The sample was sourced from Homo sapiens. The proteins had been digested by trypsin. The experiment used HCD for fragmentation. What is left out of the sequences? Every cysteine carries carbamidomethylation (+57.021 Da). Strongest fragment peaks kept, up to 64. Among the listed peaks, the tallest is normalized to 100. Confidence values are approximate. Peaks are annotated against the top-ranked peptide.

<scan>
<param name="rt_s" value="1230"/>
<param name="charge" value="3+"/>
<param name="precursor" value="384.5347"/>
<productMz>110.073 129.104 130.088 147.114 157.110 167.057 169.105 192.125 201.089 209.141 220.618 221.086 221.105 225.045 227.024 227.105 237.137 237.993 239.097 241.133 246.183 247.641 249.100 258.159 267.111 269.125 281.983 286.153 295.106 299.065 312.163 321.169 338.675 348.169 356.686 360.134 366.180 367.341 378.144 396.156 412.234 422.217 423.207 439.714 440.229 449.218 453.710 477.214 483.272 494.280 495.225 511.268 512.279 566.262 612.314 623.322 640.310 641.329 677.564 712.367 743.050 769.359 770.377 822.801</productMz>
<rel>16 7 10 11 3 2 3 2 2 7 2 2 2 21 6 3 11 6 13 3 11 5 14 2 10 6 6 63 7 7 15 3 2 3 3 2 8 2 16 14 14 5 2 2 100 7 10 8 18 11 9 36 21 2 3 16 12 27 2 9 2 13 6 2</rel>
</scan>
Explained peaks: [(147.114, "y1"), (246.183, "y2"), (192.125, "y3^2"), (641.329, "y5"), (321.169, "y5^2"), (712.367, "y6"), (356.686, "y6^2"), (286.153, "b2"), (440.229, "b4"), (220.618, "b4^2"), (511.268, "b5"), (640.310, "b6"), (769.359, "b7"), (453.710, "b8^2"), (129.104, "y1-H2O"), (130.088, "y1-NH3"), (494.280, "y4-H2O"), (247.641, "y4-H2O^2"), (623.322, "y5-H2O"), (312.163, "y5-H2O^2"), (269.125, "b2-NH3"), (366.180, "b3-NH3"), (422.217, "b4-H2O"), (423.207, "b4-NH3"), (258.159, "a2"), (412.234, "a4"), (483.272, "a5"), (612.314, "a6"), (201.089, "int(AE)"), (209.141, "int(HV-CO)"), (227.105, "int(EP)"), (237.137, "int(HV)"), (249.100, "int(EH-H2O)"), (267.111, "int(EH)"), (378.144, "int(EEH-H2O)"), (396.156, "int(EEH)"), (495.225, "int(EEHV)"), (110.073, "Imm-H")]
Top hit: REPGAEEHVK (very high, 99%)
Mass error: +8.0 ppm | Intensity explained: 79% | Source protein: Interleukin-20 receptor subunit beta (IL20RB, Q6UXL0) | Protein positions: 172-181 | Organism: Homo sapiens | Measured neutral mass: 1150.582 Da | Order taken from the database: R1-E2, P3-G4